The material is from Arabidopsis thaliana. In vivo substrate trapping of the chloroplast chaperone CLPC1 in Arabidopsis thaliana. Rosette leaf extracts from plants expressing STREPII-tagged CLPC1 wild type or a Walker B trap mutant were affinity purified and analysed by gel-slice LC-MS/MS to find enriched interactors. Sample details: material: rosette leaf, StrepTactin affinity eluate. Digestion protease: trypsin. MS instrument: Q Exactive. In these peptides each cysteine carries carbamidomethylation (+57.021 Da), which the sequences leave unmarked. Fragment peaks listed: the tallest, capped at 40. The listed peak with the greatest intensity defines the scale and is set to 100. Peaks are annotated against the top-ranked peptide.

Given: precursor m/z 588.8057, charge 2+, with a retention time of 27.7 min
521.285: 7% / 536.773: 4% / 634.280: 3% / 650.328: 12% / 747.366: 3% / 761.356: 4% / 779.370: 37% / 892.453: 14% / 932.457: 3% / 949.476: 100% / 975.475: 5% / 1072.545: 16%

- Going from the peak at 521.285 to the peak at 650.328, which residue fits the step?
  A difference of 129.043 is observed; it matches glutamate (E), residue mass 129.043.

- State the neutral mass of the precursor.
  It is 1175.597 Da, since (m/z − 1.00728) × 2 gives that value.

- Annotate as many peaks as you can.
  949.476 -> y8 | 779.370 -> y6 | 892.453 -> y7 | 650.328 -> y5 | 521.285 -> y4 | 761.356 -> y6-H2O | 932.457 -> y8-NH3

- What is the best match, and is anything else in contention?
  1. NLGIEEQFAR [very strong]

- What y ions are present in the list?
  y4, y5, y6, y7 and y8.

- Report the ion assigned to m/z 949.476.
  The annotation at m/z 949.476 is y8, which stands for the last 8 residues (GIEEQFAR), charge 1+.

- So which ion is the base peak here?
  At m/z 949.476: y8, corresponding to the last 8 residues (GIEEQFAR), charge 1+.

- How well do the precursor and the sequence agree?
  The theoretical value, m/z 588.8040, yields a relative error of +2.9 ppm.